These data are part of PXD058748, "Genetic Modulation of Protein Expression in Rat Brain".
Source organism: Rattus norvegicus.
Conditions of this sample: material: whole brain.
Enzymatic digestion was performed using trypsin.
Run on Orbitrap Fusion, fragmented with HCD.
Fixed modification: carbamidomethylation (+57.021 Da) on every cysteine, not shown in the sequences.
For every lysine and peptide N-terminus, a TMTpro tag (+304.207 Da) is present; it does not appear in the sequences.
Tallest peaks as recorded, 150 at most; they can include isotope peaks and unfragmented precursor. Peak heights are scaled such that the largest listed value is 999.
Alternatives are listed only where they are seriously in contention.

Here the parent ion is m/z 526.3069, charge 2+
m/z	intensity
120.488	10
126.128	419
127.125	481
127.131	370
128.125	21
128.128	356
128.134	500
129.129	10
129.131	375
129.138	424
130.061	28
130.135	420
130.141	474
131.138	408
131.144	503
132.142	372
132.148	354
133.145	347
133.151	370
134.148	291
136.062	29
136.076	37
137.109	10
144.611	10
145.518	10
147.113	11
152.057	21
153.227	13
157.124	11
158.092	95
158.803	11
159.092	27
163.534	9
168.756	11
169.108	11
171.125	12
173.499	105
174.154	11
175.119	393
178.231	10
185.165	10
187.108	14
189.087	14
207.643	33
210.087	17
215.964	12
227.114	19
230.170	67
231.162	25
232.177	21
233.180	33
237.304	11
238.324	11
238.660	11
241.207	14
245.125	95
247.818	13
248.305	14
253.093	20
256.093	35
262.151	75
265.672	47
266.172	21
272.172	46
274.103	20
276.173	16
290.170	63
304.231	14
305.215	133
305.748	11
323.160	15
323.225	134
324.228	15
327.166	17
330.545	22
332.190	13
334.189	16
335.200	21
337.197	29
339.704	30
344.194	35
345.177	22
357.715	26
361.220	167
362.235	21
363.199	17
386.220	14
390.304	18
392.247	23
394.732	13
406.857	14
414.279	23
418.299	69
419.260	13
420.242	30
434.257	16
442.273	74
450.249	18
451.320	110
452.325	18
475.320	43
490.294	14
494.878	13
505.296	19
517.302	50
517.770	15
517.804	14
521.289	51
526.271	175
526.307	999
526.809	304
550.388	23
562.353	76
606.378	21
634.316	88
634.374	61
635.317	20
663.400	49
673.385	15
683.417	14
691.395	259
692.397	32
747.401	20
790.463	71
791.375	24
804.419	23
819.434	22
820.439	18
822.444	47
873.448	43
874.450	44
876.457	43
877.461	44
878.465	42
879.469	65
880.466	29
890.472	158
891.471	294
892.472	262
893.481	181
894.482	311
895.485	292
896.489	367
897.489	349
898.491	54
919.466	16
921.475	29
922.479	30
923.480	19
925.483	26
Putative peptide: LGSEVSR, 95%
Theoretical neutral mass: 1050.5994 Da
Matched intensity: 66%
Cleavages seen: 6 of 6
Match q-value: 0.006
Precursor neutral mass: 1050.599 Da
Order taken from the database: none
Ion assignments:
126.128  reporter
127.125  reporter
127.131  reporter
128.125  reporter
128.128  reporter
128.134  reporter
129.129  reporter
129.131  reporter
129.138  reporter
130.135  reporter
130.141  reporter
131.138  reporter
131.144  reporter
132.142  reporter
132.148  reporter
133.145  reporter
133.151  reporter
134.148  reporter
158.092  y1-NH3
175.119  y1
245.125  y2-NH3
256.093  int GSE-H2O
262.151  y2
274.103  int GSE
305.215  tag ion
344.194  y3-NH3
361.220  y3
390.304  a1
418.299  b1
475.320  b2
517.302  p-H2O^2+
517.804  p-H2O^2+ isotope
526.307  p^2+
526.809  p^2+ isotope
562.353  b3
634.316  y6
635.317  y6 isotope
663.400  a4
673.385  b4-H2O
691.395  b4
692.397  b4 isotope
790.463  b5